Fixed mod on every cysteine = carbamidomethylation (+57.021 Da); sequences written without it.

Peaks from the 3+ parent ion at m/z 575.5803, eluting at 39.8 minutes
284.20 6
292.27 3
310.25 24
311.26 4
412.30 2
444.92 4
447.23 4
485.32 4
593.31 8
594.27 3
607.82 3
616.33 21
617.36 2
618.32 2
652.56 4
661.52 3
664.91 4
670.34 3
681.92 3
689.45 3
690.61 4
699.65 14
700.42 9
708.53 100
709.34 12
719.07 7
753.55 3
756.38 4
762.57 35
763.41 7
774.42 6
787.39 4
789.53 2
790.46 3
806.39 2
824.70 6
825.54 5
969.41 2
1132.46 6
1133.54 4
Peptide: SNSDQHHYYPADYK
Reliability: 99%
Next best: n/a
Modified residues: none | Chemical formula: C76H101N21O26 | Error: -2.1 ppm | Share of listed intensity explained: 63% | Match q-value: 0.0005
Labelled peaks:
b12++ 708.53
y12++ 762.57
y2 310.25
b12-H2O++ or b12-NH3++ 699.65
y5 593.31
y11++ 719.07
b9 1132.46
y6 756.38
b9 isotope 1133.54
b8++ 485.32
y2-H2O 292.27
y5 isotope 594.27
y10++ 661.52
b8 969.41
b7 806.39

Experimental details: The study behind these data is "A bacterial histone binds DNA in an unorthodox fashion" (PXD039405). Sample conditions: organism: Bdellovibrio bacteriovorus; material: cells; extract: sucrose gradient top fraction (soluble cytosolic proteins); method: LTQ Orbitrap Velos, CID, 120 min stepped gradient. Proteins were subjected to digestion with trypsin. Fragmentation used: CID. Low-resolution MS/MS; allow 0.5 m/z on fragment masses.